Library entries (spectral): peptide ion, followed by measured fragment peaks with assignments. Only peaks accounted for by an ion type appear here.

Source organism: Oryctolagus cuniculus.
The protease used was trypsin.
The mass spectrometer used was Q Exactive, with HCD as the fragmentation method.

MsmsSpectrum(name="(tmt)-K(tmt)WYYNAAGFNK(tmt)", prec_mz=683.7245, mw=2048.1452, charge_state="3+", peak_list=[(120.081, 17, "F immonium"), (136.076, 17, "Y immonium"), (230.170, 100, "whole tag"), (294.217, 14, "b1^2"), (376.276, 28, "y1"), (387.257, 24, "b2^2"), (468.790, 35, "b3^2"), (473.291, 11, "y2-17"), (490.320, 21, "y2"), (550.320, 24, "b4^2"), (607.342, 49, "b5^2"), (637.385, 9, "y3"), (642.862, 17, "b6^2"), (678.381, 11, "b7^2"), (694.407, 24, "y4"), (765.444, 16, "y5"), (1113.587, 10, "y8")])
Conf.: confident

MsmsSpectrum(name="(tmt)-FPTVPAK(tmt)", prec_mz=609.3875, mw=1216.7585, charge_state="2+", peak_list=[(181.097, 12, "int. PT-18"), (199.108, 9, "int. PT"), (230.170, 100, "whole tag"), (349.244, 28, "a1"), (376.276, 19, "y1"), (377.238, 37, "b1"), (447.311, 6, "y2"), (544.366, 56, "y3"), (575.338, 7, "b3"), (646.410, 12, "a4"), (674.408, 9, "b4"), (841.536, 18, "y6")])
Conf.: probable

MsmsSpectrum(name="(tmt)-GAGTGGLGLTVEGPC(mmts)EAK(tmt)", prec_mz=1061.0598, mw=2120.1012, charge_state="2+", peak_list=[(230.170, 100, "whole tag"), (330.233, 16, "a2"), (376.275, 67, "y1"), (447.313, 30, "y2"), (516.300, 20, "b4"), (630.338, 39, "b6"), (743.424, 31, "b7"), (800.443, 33, "b8"), (822.403, 29, "y5"), (879.424, 47, "y6"), (913.527, 34, "b9"), (1008.461, 23, "y7"), (1014.575, 28, "b10")])
Conf.: confident